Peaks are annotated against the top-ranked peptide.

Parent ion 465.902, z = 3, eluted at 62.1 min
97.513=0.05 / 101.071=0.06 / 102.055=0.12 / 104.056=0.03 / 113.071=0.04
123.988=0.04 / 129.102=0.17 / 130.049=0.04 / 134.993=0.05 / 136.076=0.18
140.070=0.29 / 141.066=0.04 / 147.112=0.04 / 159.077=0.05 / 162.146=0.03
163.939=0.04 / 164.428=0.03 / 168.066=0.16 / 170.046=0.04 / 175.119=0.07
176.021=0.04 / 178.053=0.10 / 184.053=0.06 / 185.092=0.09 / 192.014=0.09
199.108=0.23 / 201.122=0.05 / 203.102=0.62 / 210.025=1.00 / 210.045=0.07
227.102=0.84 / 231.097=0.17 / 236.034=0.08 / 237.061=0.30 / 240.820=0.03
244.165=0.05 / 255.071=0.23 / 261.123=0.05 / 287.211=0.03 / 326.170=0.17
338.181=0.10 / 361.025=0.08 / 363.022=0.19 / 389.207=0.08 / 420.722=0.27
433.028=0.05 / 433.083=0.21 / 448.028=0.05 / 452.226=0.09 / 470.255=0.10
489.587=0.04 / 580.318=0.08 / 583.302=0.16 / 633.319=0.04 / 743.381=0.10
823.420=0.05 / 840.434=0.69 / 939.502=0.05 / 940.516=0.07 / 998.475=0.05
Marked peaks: y1 +R 175.119; y3 +YN 452.226; y4 +K 580.318; y5 +Y 743.381; y6 +P 840.434; y6(2+) 420.722; y7 +V 939.502; y7(2+) 470.255; y9(2+) +PE 583.302; y9(3+) 389.207; b2 +TE 231.097; a2 203.102; int(PEV) 326.170; imm. E 102.055; imm. Y 136.076
Candidate sequences:
- TEPEVPYKYNR (0.99)
Molecular formula: C63H94N16O20 | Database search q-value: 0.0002 | Stretches of unproven order: T1-E2, P3-E4, Y9-N10

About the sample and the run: Species listed for the study: Leishmania tarentolae and Trypanosoma cruzi cruzi. The protein sample was treated with trypsin for digestion. What were the spectra measured on? Q Exactive.